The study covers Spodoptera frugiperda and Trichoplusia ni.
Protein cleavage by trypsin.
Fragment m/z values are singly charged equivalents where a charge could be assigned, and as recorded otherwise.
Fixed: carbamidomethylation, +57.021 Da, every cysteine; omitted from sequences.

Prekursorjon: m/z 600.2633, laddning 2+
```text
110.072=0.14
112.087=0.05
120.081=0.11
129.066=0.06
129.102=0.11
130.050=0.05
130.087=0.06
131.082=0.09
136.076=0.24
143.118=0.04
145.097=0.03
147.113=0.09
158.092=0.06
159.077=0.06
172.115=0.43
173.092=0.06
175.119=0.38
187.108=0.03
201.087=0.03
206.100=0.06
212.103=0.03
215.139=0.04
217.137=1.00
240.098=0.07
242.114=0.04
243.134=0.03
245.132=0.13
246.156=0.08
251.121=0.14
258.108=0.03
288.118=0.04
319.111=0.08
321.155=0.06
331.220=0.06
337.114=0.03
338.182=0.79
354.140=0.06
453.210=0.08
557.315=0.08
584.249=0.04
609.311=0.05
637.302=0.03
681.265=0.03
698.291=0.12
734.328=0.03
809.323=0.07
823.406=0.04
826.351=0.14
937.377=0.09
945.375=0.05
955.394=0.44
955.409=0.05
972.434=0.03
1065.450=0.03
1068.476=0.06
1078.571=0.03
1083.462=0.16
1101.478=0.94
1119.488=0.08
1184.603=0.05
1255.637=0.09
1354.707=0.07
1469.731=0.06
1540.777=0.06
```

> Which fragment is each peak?
R-NH3 immonium	112.087
Y immonium	136.076
y1-NH3	158.092
y1	175.119
internal IE-CO	215.139
a2	217.137
internal EQ-H2O	240.098
internal IE	243.134
b2	245.132
internal EQ	258.108
y2-NH3	321.155
y2	338.182
y3	453.210
y4	584.249
y5-NH3	681.265
y5	698.291
y6-NH3	809.323
y6	826.351
y7-H2O	937.377
y7	955.394
y8	1068.476

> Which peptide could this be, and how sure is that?
MIEQNMDYR [99%]